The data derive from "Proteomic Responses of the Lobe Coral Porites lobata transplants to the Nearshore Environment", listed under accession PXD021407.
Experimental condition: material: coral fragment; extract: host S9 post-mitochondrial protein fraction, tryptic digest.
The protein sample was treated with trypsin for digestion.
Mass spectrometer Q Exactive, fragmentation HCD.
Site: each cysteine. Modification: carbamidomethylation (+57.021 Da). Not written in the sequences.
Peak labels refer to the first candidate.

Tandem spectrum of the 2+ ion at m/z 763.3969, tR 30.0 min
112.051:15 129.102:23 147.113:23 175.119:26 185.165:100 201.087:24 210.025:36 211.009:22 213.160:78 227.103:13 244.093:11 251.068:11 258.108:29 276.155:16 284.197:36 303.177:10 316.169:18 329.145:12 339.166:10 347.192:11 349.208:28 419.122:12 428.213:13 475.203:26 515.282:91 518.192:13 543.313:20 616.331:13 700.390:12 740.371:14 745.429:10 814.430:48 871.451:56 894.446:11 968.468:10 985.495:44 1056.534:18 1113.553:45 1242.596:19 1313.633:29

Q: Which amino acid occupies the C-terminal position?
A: K (lysine).

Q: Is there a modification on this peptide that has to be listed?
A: The answer is no.

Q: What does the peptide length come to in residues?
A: 16 residues in total.

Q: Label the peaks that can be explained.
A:
- 129.102: y1-H2O
- 147.113: y1
- 185.165: a2
- 201.087: internal AE
- 213.160: b2
- 258.108: internal AEG
- 276.155: y2
- 284.197: b3
- 329.145: internal AEGA
- 347.192: y3
- 515.282: y5
- 616.331: y6
- 814.430: y8
- 871.451: y9
- 968.468: y10-NH3
- 985.495: y10
- 1056.534: y11
- 1113.553: y12
- 1242.596: y13
- 1313.633: y14

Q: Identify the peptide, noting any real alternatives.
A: VIAEGANGPTTPAAEK - 99%

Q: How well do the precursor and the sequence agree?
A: Theory gives m/z 763.3965; the error is then +0.6 ppm.